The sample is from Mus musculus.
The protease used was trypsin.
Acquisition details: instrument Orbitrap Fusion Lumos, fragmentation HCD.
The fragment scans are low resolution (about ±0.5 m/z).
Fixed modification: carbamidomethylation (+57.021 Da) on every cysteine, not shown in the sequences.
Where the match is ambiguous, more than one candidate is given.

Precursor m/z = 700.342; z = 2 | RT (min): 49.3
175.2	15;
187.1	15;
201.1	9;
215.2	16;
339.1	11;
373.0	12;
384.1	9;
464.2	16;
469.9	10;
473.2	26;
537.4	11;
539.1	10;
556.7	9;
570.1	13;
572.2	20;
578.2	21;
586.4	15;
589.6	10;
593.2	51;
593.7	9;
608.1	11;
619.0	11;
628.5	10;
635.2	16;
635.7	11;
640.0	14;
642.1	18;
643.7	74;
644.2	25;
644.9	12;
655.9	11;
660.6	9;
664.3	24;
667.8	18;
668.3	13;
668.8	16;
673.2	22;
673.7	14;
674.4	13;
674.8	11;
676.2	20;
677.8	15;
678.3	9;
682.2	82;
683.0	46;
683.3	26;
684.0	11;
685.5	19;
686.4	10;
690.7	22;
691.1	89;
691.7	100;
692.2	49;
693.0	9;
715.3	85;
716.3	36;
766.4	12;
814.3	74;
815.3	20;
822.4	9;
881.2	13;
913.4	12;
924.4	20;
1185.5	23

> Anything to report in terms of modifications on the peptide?
Negative.

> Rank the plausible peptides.
- ITGTNVVHNCER: 99%

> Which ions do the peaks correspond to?
175.2 y1 | 464.2 y3 | 578.2 y4 | 715.3 y5 | 814.3 y6 | 913.4 y7 | 1185.5 y10 | 593.2 y10^2 | 643.7 y11^2 | 215.2 b2 | 586.4 b6 | 685.5 b7 | 822.4 b8 | 668.3 b7-NH3 | 187.1 a2 | 691.7 parent-H2O^2 | 686.4 b7 isotope | 716.3 y5 isotope | 815.3 y6 isotope

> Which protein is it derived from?
Calcium-activated chloride channel regulator 3A-1 (Clca3a1, Q9QX15), residues 191 to 202.

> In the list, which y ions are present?
y1, y3, y4, y5, y6, y7, y10 and y11.

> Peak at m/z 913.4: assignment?
It is y7 at m/z 913.4: the last 7 residues (VVHNCER), charge 1+.

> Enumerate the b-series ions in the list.
b2, b6, b7 and b8.